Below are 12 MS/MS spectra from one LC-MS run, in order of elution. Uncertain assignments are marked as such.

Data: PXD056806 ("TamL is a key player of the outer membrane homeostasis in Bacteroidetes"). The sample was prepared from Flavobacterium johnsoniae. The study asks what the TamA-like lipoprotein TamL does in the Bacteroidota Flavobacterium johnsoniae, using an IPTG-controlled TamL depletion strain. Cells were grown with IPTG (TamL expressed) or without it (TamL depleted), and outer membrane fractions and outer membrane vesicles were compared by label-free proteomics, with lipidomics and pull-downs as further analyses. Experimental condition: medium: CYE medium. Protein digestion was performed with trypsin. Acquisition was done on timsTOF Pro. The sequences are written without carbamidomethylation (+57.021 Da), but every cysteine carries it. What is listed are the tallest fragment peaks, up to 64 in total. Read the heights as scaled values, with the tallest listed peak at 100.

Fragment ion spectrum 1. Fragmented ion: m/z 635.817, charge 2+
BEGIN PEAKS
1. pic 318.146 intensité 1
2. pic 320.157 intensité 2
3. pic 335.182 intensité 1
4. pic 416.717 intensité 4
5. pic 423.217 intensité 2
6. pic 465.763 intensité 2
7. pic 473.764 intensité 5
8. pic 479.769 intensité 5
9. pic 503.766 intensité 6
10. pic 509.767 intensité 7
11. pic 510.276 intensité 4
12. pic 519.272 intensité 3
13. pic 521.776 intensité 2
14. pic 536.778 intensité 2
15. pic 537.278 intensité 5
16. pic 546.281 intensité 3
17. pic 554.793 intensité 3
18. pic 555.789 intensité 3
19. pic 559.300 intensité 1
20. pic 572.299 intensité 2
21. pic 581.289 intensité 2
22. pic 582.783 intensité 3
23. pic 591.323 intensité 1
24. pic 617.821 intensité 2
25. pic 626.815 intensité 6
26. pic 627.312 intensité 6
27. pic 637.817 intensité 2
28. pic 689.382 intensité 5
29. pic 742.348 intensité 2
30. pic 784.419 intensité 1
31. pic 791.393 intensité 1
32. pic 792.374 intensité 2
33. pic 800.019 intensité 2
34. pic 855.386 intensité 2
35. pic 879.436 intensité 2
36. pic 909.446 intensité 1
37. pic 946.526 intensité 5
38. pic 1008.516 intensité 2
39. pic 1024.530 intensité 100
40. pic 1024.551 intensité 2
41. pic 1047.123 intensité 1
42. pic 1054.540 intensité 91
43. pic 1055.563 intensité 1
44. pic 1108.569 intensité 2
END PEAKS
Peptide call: none found

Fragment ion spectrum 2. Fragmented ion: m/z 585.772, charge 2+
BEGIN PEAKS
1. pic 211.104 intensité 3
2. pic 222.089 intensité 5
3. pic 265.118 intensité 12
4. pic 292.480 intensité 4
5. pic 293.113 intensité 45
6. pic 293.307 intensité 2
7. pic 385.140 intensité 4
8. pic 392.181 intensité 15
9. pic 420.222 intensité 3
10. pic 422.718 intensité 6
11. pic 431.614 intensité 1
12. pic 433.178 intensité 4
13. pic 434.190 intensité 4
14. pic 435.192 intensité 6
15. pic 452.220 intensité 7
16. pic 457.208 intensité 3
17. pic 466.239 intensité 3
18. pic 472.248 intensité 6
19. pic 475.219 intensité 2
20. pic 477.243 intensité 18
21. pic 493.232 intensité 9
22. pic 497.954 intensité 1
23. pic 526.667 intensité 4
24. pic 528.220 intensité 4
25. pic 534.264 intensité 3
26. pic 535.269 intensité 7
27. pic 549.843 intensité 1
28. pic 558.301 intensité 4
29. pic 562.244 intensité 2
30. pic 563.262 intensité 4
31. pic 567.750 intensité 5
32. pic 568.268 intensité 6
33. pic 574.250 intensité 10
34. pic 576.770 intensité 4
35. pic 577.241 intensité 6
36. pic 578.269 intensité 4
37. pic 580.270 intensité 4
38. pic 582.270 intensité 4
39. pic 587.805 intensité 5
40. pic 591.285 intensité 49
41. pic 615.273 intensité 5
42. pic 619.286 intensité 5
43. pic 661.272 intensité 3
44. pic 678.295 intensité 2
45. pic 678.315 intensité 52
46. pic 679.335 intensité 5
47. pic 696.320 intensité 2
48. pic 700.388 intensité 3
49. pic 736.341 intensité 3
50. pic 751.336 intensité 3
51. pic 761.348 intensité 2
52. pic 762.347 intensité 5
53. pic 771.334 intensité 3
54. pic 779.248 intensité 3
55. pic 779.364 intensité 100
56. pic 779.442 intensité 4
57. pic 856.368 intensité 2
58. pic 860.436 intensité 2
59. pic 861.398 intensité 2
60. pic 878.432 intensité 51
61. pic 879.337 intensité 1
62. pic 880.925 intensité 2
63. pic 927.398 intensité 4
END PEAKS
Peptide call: none found

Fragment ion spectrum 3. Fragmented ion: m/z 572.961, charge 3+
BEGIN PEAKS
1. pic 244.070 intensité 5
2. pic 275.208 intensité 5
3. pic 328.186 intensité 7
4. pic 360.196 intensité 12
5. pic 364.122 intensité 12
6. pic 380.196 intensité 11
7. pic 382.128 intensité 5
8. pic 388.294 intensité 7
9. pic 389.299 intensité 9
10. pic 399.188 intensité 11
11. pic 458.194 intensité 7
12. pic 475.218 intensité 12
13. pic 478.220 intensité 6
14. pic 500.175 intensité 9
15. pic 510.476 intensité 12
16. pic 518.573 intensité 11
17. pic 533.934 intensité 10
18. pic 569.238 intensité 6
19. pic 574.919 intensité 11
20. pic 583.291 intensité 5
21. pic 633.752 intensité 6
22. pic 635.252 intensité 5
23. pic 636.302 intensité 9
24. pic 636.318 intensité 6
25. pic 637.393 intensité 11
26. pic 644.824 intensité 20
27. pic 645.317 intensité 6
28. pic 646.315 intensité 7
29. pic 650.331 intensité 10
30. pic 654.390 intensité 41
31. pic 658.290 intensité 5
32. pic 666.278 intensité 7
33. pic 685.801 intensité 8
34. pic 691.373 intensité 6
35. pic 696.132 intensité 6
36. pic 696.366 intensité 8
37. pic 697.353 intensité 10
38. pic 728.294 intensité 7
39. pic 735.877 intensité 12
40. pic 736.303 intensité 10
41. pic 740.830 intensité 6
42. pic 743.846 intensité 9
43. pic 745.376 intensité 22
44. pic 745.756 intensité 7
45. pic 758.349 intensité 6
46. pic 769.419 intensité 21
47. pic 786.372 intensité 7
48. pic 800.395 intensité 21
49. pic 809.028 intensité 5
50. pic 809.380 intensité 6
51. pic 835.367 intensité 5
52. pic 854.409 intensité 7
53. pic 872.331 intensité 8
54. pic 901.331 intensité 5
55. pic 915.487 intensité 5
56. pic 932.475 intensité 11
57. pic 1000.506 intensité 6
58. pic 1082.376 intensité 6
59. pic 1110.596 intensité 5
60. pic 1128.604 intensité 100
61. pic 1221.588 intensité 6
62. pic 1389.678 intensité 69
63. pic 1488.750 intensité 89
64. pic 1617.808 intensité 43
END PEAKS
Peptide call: VEVTCPVYDHEIKK - high, 99%
Modifications: only the fixed ones; Calculated monoisotopic mass: 1715.8553 Da; Share of listed intensity explained: 56%
Peak assignments: {"y2": 275.208, "b3": 328.186, "y3": 388.294, "internal PVYD": 475.218, "y10-NH3^2+": 636.302, "y10^2+": 644.824, "y5": 654.390, "y12-H2O^2+": 735.877, "y6": 769.419, "y13-H2O^2+": 800.395, "y7": 932.475, "y9-H2O": 1110.596, "y9": 1128.604, "y11": 1389.678, "y12": 1488.750, "y13": 1617.808}

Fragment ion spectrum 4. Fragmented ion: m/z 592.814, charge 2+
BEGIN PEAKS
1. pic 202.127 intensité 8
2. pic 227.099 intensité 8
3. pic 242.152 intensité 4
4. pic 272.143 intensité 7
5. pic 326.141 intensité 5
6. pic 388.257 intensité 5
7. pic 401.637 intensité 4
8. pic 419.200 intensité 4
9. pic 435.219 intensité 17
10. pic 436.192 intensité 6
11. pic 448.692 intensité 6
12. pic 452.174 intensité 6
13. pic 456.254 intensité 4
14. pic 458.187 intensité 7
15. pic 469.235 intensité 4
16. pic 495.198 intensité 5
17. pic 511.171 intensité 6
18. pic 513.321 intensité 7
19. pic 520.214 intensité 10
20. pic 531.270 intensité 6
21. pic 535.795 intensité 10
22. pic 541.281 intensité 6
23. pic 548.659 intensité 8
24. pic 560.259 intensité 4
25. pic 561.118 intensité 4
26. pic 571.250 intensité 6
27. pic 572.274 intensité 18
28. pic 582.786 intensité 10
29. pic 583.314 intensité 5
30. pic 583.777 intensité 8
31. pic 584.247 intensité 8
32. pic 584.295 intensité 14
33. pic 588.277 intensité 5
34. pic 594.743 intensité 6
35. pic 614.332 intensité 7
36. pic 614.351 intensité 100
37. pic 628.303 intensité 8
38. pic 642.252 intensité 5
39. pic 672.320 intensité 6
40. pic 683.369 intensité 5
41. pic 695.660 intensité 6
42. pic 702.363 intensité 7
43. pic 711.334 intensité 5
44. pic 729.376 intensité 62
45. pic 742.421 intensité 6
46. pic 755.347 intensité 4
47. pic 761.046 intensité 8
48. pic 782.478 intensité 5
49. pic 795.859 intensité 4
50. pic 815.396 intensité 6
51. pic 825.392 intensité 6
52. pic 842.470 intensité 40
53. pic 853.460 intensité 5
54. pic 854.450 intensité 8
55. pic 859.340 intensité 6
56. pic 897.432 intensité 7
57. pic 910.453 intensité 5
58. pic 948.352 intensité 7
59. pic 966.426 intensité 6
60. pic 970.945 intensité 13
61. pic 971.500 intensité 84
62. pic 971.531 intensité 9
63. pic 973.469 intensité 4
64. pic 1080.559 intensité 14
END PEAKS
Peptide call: unassigned

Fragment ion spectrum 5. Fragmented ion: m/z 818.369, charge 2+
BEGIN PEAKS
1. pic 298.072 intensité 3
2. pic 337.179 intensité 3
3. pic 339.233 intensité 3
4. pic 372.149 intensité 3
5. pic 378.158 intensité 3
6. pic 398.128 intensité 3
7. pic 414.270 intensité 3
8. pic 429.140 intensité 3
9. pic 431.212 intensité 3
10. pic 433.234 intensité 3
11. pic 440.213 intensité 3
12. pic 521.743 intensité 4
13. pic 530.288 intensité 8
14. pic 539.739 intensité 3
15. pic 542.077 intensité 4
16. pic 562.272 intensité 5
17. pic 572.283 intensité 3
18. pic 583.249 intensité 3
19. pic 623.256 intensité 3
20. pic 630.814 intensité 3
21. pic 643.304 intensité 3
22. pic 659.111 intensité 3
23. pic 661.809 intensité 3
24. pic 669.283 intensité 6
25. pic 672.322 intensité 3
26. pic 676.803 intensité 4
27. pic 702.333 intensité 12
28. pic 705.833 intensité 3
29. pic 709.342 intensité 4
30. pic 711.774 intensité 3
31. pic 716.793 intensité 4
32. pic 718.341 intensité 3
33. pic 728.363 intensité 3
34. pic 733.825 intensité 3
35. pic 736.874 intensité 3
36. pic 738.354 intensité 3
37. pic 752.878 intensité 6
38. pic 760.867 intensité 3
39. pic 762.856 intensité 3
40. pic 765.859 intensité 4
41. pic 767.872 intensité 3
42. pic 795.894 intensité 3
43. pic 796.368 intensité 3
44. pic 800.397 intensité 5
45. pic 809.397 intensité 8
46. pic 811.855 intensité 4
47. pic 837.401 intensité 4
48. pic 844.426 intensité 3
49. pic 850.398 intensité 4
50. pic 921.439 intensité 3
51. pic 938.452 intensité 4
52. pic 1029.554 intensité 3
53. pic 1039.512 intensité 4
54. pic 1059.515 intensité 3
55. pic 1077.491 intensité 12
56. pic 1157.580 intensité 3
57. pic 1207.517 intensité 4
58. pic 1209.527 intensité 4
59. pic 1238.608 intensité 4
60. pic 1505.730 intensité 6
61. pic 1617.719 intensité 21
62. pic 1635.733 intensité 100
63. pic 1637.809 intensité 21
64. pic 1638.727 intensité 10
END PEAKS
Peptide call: IGQMENNFGDAHFR - fairly high, 90%
Modifications: none; Calculated monoisotopic mass: 1634.7260 Da; Share of listed intensity explained: 36%
Peak assignments: {"y4": 530.288, "y11^2+": 669.283, "y6": 702.333, "y9": 1077.491, "precursor": 1635.733}

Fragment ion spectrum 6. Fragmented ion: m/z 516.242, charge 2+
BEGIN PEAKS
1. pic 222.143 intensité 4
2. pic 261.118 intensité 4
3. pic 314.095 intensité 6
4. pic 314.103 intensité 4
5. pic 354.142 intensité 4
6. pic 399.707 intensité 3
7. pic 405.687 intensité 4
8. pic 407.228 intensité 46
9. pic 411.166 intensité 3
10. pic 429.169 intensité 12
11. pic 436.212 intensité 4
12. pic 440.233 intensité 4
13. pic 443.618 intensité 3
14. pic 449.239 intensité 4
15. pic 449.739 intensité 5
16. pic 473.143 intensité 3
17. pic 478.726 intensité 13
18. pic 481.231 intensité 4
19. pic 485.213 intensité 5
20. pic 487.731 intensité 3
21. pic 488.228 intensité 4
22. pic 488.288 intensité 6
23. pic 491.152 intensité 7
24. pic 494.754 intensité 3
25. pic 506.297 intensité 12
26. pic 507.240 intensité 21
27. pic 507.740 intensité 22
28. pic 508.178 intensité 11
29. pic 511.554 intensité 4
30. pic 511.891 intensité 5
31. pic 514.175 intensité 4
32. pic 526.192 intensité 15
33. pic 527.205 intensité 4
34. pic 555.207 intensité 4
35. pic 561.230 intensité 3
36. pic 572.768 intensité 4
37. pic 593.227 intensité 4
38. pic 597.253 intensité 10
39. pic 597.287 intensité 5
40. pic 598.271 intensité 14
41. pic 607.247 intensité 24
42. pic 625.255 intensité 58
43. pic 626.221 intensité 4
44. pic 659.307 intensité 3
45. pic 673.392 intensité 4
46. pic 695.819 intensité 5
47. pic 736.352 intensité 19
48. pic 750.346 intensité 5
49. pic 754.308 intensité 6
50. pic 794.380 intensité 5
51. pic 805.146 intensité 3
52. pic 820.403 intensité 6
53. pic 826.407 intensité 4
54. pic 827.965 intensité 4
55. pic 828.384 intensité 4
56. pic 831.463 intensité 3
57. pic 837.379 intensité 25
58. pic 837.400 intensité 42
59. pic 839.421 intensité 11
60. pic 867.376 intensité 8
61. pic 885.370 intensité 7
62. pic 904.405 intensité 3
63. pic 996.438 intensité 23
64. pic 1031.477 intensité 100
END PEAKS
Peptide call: unidentified

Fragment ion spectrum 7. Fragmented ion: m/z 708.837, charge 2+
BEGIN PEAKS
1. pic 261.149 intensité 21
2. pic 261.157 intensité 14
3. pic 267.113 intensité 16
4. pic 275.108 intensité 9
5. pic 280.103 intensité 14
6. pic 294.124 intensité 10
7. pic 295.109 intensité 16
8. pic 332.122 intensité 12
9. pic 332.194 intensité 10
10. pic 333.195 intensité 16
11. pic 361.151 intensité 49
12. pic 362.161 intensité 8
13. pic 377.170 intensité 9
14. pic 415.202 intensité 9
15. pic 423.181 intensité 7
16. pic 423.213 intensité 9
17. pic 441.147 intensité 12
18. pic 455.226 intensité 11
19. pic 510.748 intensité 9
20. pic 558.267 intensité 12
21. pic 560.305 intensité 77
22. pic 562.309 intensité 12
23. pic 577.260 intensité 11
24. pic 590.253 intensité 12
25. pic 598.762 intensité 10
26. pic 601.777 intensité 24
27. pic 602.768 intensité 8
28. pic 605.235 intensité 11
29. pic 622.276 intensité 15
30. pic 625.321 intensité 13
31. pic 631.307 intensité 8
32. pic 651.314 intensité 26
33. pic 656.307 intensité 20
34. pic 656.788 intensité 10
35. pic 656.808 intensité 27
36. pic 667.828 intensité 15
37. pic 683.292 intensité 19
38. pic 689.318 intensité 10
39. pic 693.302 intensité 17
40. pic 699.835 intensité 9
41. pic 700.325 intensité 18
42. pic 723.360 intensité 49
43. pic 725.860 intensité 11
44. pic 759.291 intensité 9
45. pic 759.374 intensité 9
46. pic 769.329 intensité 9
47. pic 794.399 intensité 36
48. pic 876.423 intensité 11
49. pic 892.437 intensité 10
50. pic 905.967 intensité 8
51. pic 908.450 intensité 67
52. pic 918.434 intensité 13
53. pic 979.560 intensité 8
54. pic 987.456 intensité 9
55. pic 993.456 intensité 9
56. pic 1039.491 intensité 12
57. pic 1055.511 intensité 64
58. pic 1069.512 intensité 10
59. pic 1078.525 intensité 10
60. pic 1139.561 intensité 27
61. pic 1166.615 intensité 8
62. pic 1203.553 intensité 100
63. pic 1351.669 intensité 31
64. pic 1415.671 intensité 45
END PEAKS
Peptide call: no confident match
Some peaks fit a peptide that may have been co-isolated: NVM[+15.9949]FNAYDIANK (2+, m/z 708.33): y2 261.157, y3 332.194, b3 361.151, y5 560.305, b6 693.302, y7 794.399, y8 908.450, y9 1055.511

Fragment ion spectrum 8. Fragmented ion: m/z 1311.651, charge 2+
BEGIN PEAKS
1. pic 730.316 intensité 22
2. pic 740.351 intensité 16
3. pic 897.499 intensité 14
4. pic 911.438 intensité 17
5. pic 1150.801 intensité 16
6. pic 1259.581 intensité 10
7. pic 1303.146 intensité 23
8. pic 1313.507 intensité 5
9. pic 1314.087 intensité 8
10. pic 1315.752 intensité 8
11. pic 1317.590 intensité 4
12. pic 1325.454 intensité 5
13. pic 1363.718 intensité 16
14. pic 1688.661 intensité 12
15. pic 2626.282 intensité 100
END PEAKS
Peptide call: ASIVNAGDGAHEHPTQALLDSYSIR - low, 60%
Peak assignments: {"y6": 740.351, "b13": 1259.581, "precursor-NH3^2+": 1303.146, "y12": 1363.718}

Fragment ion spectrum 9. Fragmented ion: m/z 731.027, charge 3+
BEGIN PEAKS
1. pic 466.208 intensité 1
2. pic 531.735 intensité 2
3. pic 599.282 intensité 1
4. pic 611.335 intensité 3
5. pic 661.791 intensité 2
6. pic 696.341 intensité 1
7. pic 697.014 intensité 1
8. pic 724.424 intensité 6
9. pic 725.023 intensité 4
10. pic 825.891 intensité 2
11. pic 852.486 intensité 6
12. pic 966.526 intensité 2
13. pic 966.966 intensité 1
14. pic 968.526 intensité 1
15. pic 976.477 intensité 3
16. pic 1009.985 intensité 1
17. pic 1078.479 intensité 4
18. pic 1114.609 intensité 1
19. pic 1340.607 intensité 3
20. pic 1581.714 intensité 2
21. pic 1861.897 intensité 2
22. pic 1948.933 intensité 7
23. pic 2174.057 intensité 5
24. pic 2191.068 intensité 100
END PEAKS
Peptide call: NKSEDKNDFFNGALSLTYK - fairly high, 90%
Modifications: none; Calculated monoisotopic mass: 2190.0593 Da; Share of listed intensity explained: 85%
Peak assignments: {"b8^2+": 466.208, "y5": 611.335, "b11-NH3^2+": 661.791, "y6": 724.424, "precursor-H2O^3+": 725.023, "y8": 852.486, "y9": 966.526, "b9": 1078.479, "y16": 1861.897, "y17": 1948.933, "precursor": 2191.068}

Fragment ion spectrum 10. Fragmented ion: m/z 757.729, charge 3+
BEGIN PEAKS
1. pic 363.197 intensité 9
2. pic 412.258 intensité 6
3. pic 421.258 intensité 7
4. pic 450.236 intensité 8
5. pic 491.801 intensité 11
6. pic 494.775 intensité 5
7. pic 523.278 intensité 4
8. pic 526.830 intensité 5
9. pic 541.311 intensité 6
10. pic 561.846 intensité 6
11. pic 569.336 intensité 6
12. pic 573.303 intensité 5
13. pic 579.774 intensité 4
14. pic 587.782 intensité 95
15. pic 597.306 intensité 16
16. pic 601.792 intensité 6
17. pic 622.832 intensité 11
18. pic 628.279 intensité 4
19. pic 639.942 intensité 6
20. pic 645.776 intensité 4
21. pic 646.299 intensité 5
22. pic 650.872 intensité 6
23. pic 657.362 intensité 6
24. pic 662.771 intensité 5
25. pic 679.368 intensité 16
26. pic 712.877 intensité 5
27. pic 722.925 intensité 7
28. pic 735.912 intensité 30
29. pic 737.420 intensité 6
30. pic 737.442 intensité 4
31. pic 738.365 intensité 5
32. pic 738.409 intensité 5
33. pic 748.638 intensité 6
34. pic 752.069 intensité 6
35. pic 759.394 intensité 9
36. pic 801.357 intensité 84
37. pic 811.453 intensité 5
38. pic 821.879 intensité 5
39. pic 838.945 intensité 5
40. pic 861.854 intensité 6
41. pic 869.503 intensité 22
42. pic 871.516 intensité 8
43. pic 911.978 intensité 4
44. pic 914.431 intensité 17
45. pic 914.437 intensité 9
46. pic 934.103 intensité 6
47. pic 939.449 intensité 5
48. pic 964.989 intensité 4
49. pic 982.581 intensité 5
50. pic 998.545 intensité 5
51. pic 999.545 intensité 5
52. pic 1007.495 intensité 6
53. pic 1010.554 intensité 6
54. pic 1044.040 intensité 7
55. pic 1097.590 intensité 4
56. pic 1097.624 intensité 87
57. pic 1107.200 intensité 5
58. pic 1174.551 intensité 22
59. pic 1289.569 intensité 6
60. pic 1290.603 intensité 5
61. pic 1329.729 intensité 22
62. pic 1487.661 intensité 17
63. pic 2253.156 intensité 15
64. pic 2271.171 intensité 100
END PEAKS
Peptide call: GKVEKDVILDPYLGM[+15.9949]FSTSR - fairly high, 90%
Modifications: oxidation on M15; Calculated monoisotopic mass: 2270.1617 Da; Share of listed intensity explained: 63%
Peak assignments: {"y3": 363.197, "y4": 450.236, "b9^2+": 491.801, "y10^2+": 587.782, "y5": 597.306, "b6": 657.362, "b12^2+": 679.368, "b13^2+": 735.912, "b7-H2O": 738.409, "y7": 801.357, "b8": 869.503, "y8": 914.437, "b9": 982.581, "b10": 1097.624, "y10": 1174.551, "y11": 1289.569, "precursor": 2271.171}

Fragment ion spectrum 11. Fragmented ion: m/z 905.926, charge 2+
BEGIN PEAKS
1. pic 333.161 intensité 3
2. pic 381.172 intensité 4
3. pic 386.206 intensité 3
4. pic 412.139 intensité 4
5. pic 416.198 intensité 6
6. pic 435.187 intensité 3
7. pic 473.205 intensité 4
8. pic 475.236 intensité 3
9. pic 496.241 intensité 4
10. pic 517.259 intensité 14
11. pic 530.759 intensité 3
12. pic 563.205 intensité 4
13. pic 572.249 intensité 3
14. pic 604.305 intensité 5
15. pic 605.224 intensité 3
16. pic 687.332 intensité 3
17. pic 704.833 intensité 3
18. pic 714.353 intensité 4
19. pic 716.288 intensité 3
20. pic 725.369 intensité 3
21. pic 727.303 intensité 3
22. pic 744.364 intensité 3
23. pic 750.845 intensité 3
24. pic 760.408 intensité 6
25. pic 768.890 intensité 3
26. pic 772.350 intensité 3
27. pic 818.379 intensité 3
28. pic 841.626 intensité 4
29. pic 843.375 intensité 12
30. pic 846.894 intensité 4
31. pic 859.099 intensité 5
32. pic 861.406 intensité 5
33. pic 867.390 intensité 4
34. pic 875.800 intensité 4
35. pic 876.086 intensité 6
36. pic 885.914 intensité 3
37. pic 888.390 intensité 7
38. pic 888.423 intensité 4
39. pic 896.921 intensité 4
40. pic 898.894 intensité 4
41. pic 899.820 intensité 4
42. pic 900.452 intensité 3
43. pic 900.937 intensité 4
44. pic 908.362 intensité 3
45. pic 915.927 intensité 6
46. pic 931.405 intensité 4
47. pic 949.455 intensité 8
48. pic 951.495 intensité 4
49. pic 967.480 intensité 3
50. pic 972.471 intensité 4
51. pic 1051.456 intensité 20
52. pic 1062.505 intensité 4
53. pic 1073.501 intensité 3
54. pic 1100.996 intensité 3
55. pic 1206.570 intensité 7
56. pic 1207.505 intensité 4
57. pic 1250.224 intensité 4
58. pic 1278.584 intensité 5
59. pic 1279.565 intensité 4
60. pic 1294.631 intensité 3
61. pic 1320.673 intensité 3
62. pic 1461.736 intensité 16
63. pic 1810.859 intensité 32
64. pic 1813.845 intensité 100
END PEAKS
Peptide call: no reliable match

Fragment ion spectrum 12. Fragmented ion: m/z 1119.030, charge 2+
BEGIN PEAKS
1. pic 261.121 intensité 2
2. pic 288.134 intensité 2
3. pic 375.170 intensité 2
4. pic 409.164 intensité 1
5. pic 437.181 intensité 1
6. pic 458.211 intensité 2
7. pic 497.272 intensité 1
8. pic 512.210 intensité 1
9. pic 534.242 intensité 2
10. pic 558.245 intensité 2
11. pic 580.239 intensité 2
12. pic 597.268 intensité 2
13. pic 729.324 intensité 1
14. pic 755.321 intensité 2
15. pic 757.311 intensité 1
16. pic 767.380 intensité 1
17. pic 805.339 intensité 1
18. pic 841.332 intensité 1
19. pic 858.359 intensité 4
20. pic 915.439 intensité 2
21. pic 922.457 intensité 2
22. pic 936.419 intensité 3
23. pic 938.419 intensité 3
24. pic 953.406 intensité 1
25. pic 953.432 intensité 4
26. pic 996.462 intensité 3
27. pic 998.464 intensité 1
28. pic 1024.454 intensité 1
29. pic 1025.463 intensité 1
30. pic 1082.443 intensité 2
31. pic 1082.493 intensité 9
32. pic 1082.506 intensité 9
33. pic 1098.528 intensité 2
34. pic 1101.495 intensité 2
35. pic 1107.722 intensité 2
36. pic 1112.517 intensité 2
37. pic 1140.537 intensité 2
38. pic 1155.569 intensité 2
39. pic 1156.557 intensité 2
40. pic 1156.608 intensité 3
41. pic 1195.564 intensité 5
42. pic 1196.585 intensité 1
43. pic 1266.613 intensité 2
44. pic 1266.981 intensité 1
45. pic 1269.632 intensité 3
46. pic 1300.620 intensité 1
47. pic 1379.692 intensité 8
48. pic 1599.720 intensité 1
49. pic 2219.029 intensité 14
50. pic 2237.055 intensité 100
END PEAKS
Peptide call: TGYSFSNTLAISGGNETTNFR - fairly high, 90%
Modifications: none; Calculated monoisotopic mass: 2236.0396 Da; Share of listed intensity explained: 20%
Peak assignments: {"b4": 409.164, "b7": 757.311, "y6": 767.380, "b8-NH3": 841.332, "b8": 858.359, "y8": 938.419, "b9-H2O": 953.432, "b10-H2O": 1024.454, "b10-NH3": 1025.463, "y10": 1082.493, "b11": 1155.569, "y11": 1195.564, "y12": 1266.613, "y13": 1379.692, "b16": 1599.720}